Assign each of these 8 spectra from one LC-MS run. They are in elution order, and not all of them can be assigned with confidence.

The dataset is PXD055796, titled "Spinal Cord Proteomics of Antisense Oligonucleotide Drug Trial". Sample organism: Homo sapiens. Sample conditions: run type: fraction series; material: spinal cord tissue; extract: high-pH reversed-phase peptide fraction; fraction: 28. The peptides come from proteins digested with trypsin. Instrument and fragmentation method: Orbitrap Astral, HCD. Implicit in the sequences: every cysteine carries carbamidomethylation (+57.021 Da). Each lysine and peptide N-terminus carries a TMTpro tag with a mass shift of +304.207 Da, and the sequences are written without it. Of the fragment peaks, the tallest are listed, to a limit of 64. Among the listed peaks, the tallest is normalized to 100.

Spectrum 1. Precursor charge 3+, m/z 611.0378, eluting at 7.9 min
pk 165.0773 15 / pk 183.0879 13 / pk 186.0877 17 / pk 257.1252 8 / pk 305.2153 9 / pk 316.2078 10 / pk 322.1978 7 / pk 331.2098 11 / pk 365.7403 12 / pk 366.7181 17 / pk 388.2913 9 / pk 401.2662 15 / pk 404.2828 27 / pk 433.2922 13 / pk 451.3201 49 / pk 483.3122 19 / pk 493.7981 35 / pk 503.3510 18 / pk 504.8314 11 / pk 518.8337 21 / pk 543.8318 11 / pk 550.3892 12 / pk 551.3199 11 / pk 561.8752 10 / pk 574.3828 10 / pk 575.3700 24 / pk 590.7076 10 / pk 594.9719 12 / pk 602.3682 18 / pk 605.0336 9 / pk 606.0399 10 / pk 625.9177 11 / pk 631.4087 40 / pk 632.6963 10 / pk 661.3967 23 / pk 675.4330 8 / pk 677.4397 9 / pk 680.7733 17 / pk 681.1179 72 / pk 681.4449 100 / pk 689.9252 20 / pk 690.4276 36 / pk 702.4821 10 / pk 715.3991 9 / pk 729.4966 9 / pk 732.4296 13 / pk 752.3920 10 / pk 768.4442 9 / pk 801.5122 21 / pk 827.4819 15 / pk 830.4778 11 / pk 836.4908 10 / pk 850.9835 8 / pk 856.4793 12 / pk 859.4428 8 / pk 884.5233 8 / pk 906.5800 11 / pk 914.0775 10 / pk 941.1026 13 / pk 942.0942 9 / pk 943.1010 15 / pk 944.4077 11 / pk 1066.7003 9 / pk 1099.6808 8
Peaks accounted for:
451.3201  y1 +K
404.2828  b1 +V
574.3828  b3 +IG
631.4087  b4 +G
305.2153  whole tag
Top hit: VIGGVWVAYEK via the M+2 peak 0.25

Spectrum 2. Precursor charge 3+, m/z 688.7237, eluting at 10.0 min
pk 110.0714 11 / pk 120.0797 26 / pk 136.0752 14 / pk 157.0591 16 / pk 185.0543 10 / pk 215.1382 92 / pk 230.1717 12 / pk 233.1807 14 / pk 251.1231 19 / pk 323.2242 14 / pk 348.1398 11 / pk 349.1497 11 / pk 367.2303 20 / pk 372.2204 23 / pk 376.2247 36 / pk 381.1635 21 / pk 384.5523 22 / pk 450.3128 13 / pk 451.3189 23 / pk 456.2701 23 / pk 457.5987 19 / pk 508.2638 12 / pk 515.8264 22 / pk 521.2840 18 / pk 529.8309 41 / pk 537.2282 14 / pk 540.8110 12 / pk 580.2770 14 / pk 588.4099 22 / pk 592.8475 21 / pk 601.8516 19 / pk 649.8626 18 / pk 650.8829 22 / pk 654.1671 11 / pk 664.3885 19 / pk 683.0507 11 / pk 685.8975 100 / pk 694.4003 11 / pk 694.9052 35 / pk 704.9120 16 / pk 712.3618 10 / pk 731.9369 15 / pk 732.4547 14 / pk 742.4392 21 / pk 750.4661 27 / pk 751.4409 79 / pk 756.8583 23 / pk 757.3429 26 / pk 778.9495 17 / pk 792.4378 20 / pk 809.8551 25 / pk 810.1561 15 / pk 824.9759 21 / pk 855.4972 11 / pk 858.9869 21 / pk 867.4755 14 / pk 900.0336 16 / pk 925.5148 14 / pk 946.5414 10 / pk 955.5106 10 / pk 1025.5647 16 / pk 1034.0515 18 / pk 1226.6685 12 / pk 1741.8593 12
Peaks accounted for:
215.1382  y2 +PV
529.8309  b4²⁺
601.8516  b6²⁺ +SG
694.9052  b8²⁺ +VS
751.4409  b9²⁺ +L
824.9759  b10²⁺ +F
925.5148  b12²⁺ +SN
592.8475  b6-H2O²⁺
685.8975  b8-H2O²⁺
742.4392  b9-H2O²⁺
683.0507  precursor-NH3³⁺
349.1497  FSN internal
120.0797  immonium F
136.0752  immonium Y
Top hit: KASYSGVSLFSNPV 0.75

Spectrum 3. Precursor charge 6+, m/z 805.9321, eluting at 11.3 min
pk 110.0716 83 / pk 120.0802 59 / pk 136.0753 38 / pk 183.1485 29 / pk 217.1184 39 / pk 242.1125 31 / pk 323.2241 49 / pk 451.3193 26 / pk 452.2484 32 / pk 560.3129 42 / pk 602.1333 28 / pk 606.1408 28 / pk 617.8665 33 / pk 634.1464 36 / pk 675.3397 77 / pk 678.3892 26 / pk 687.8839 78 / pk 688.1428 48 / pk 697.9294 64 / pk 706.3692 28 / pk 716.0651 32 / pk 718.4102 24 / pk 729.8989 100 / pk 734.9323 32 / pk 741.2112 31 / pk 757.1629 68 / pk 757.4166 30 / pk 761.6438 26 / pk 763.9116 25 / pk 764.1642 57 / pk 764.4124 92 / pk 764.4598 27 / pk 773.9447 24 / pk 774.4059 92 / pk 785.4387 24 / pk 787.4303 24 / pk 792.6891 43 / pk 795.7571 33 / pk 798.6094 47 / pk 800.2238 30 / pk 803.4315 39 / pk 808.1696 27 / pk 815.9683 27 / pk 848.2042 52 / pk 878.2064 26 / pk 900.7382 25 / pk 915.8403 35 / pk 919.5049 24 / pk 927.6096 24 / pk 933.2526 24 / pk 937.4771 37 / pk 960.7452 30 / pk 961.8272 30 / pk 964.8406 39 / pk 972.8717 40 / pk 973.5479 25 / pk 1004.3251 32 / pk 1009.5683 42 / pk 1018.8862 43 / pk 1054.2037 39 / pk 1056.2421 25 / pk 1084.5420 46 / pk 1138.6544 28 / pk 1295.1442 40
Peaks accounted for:
560.3129  y5
675.3397  y6 +D
774.4059  y7 +V
937.4771  y8 +Y
1084.5420  y9 +F
678.3892  b7²⁺
734.9323  b8²⁺ +L
915.8403  b16³⁺
1056.2421  b20³⁺
242.1125  PGS internal
452.2484  PGSPL internal
110.0716  immonium H
120.0802  immonium F
136.0753  immonium Y
Top hit: YAPTEKGLHQMGIKYDGNHIPGSPLQFYVDAINSR via the M+1 peak 0.90

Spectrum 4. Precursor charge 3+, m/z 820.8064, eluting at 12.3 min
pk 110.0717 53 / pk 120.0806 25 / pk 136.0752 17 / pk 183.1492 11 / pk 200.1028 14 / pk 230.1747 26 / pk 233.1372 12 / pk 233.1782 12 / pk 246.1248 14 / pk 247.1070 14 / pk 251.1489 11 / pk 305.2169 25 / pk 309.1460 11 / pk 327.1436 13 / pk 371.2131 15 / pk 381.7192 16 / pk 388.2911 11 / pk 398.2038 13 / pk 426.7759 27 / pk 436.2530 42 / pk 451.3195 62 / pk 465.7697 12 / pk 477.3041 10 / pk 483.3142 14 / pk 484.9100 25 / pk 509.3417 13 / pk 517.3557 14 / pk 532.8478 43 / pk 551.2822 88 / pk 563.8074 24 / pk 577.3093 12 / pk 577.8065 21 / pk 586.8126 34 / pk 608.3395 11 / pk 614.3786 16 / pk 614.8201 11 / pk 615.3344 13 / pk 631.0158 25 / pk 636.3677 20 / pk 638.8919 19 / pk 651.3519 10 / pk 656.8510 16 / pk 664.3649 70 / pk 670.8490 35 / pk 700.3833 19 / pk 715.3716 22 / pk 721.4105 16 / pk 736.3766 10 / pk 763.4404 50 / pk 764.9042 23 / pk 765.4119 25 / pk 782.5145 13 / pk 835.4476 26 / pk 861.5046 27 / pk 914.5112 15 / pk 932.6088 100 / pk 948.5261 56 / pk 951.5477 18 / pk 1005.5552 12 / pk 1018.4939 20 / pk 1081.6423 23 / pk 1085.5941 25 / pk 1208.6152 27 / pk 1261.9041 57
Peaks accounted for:
451.3195  y1 +K
932.6088  y6
736.3766  b4
835.4476  b5 +V
948.5261  b6 +L
1085.5941  b7 +H
586.8126  b8²⁺ +S
715.3716  b10²⁺ +WA
764.9042  b11²⁺ +V
1005.5552  b16²⁺
577.8065  b8-H2O²⁺
670.8490  b9-H2O²⁺
110.0717  immonium H
765.4119  b11²⁺ M+1
Top hit: TSQDVLHSWAVPTLGLK 0.99

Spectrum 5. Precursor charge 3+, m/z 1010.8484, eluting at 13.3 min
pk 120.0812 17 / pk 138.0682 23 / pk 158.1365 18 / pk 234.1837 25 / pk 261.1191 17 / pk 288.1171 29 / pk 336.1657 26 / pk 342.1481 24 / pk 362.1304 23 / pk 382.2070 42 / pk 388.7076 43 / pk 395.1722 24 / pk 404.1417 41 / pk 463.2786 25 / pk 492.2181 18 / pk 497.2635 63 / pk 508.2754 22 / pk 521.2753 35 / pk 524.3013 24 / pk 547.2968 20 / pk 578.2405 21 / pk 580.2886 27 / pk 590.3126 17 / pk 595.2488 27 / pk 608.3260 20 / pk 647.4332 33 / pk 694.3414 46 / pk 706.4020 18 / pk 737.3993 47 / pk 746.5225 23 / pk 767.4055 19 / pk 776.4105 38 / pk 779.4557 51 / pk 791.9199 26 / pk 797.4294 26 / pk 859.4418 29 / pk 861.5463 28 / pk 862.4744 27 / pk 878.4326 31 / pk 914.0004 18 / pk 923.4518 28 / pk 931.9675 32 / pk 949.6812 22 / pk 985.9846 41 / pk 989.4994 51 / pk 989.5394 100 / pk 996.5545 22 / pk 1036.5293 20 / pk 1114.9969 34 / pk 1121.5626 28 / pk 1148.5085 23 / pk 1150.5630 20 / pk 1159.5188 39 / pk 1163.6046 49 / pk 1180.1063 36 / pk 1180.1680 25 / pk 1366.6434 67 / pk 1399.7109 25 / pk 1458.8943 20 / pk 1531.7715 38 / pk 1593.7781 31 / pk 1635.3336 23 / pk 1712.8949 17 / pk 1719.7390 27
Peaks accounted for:
547.2968  y4
1163.6046  y9
608.3260  b3 +SDT
776.4105  b5 +PA
923.4518  b6 +M[Oxidation]
1036.5293  b7 +L
1150.5630  b8 +N
1531.7715  b12
931.9675  y16-NH3²⁺
590.3126  b3-H2O
859.4418  b6-CH4SO
Top hit: SDTPAM[Oxidation]LNPANVPTHLMVLCCVLR via the M+1 peak 0.90

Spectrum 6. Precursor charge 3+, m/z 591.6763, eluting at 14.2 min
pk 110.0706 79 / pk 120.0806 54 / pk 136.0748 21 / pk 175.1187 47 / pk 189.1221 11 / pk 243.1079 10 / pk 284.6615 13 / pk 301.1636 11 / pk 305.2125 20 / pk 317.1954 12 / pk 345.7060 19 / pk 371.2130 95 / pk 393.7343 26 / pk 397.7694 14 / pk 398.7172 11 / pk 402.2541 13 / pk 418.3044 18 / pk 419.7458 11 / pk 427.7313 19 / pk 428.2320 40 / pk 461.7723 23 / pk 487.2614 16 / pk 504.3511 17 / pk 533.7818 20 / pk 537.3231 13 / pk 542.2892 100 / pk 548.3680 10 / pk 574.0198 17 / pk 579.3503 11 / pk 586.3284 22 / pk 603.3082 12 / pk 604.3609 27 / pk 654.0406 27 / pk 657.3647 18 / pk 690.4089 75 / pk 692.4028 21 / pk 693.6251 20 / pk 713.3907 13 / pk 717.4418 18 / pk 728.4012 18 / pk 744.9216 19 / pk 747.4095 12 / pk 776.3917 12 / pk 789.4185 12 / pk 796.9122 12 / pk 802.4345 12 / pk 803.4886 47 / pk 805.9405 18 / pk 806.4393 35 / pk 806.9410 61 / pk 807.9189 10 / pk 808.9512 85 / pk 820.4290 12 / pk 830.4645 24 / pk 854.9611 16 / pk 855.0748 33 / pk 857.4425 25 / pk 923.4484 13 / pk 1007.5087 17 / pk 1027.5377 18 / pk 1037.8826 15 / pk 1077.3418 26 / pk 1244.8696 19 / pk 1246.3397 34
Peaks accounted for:
175.1187  y1 +R
301.1636  y3 +GS[Dehydrated]
487.2614  y5 +SV
586.3284  y6 +V
657.3647  y7 +A
728.4012  y8 +A
857.4425  y9 +E
690.4089  b4
803.4886  b5 +I
284.6615  y6-H2O²⁺
305.2125  whole tag
Top hit: SLGQILEAAVSVGS[Dehydrated]R 0.75 or SLGQILEAAVS[Dehydrated]VGSR 0.15

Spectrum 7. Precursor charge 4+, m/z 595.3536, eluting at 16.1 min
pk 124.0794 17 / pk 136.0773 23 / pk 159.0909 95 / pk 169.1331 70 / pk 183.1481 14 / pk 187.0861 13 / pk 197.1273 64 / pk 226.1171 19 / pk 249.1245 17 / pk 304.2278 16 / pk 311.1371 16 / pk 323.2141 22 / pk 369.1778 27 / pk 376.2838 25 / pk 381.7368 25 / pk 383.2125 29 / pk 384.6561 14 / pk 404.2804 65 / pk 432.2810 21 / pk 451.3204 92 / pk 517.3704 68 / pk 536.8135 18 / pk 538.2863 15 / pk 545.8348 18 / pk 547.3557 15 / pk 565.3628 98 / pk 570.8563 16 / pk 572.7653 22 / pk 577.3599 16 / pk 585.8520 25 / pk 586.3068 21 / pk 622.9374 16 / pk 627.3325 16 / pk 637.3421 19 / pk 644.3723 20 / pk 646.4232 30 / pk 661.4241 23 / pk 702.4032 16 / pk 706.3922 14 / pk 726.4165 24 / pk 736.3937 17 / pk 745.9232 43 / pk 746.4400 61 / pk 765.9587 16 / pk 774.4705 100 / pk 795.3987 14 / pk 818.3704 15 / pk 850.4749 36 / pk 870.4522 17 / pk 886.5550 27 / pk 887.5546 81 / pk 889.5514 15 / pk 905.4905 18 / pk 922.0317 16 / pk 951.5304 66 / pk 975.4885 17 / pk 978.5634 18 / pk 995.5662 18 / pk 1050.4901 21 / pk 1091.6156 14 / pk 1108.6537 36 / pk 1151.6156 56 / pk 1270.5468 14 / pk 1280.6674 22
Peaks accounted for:
451.3204  y1 +K
565.3628  y2 +N
995.5662  y6
1108.6537  y7 +L
745.9232  y10²⁺ +WPV
404.2804  b1 +V
517.3704  b2 +I
774.4705  b4 +QE
887.5546  b5 +I
547.3557  y2-H2O
661.4241  y3-NH3
381.7368  y4-NH3²⁺
1091.6156  y7-NH3
545.8348  y7-H2O²⁺
644.3723  y9-NH3²⁺
922.0317  y13-H2O²⁺
978.5634  y14-H2O²⁺
376.2838  a1
169.1331  PV-CO internal
197.1273  PV internal
627.3325  PVLSET internal
159.0909  immonium W
Top hit: VIQEIWPVLSETLNK via the M+1 peak 0.99

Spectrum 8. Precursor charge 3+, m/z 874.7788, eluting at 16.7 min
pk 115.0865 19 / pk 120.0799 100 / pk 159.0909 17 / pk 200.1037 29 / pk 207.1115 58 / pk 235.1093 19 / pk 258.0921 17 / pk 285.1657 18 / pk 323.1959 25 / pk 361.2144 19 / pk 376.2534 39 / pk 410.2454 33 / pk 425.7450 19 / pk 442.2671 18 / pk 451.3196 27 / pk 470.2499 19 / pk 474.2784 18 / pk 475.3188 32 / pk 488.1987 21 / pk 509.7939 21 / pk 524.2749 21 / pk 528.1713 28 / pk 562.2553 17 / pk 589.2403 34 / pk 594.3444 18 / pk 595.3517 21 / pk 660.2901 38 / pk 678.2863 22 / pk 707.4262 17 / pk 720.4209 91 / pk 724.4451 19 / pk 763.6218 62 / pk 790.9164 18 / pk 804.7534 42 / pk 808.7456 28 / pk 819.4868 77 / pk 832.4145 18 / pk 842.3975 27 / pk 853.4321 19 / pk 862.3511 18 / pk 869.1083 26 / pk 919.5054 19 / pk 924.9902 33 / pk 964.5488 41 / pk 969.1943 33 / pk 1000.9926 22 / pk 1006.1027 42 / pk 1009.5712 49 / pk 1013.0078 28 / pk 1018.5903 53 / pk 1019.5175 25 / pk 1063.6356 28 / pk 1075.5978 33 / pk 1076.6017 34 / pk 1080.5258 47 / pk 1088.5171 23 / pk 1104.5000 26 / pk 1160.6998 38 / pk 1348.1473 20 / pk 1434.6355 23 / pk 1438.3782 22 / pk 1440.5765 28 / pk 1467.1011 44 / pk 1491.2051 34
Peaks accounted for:
1434.6355  y12
376.2534  b1 +A
475.3188  b2 +V
720.4209  b5 +STG
819.4868  b6 +V
1018.5903  b8 +QA
1075.5978  b9 +G
869.1083  precursor-NH3³⁺
678.2863  PCFTTA internal
120.0799  immonium F
1076.6017  b9 M+1
Top hit: AVSTGVQAGIPMPCFTTALSFY 0.90